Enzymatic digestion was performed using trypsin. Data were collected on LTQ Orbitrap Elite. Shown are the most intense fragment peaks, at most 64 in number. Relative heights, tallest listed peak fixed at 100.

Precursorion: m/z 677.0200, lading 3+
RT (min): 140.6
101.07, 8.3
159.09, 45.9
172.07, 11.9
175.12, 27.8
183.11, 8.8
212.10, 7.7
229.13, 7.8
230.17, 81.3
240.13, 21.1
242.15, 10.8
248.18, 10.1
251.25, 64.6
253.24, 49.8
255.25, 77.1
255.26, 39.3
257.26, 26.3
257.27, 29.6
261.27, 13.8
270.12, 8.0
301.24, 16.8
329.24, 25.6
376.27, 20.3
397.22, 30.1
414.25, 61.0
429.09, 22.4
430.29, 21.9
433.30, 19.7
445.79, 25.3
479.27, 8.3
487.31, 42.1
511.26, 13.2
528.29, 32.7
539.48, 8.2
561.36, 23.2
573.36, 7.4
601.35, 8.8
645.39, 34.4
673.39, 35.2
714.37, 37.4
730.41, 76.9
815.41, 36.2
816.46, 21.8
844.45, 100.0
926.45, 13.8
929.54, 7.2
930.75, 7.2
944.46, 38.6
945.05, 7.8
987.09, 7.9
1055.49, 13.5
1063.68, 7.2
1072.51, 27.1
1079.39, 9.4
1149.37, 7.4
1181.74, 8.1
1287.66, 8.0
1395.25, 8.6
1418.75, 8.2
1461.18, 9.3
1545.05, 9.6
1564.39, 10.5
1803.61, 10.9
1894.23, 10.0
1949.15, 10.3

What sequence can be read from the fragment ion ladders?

With a charge of 3+, the precursor at m/z 677.0200 amounts to 2028.038 Da as a neutral molecule.

y series, reading in from the C-terminus, initial value water plus a proton (19.018):
y1 175.12: +156.10 = R
y(n) 414.25: +239.13 = residues not identified by this step
y(n) 528.29: +114.04 = N
y(n) 714.37: +186.08 = W
y(n) 815.41: +101.04 = T
y(n) 944.46: +129.05 = E
y(n) 1072.51: +128.05 = Q
The whole peptide (MH+) lies 956.54 above the last y ion, matching residues not identified by this step

Series: b; read from: N-terminus; start: a proton (1.007):
b1 329.24: +328.23 = V with the terminal +229.16
b2 430.29: +101.05 = T
b3 487.31: +57.02 = G
b4 673.39: +186.08 = W
b5 730.41: +57.02 = G
b6 844.45: +114.04 = N

b 844.45 plus y 1072.51 differs from the neutral mass plus two protons by 113.09 = L/I

What the steps support is [TMT6plex]-VTGWGNLQETWN[gap 239.13]R; they leave the rest open. I and L are not distinguished.

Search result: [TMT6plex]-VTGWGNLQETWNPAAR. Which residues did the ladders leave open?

PAA weighs 239.127, for the gap of 239.13.
The whole peptide comes to 2028.038 Da, against 2028.038 measured.

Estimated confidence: 99%
Peak annotations: y1 (175.12); y4 (414.25); y5 (528.29); y6 (714.37); y7 (815.41); y8 (944.46); y9 (1072.51); b1 (329.24); b2 (430.29); b3 (487.31); b4 (673.39); b5 (730.41); b6 (844.45); y2-NH3 (229.13); y4-NH3 (397.22); y5-NH3 (511.26); y8-H2O (926.45); y9-NH3 (1055.49); a1 (301.24); a4 (645.39); a6 (816.46); int. GN (172.07); int. NP (212.10); int. PAA (240.13); int. LQ (242.15); imm. Q (101.07); imm. W (159.09); whole tag (230.17)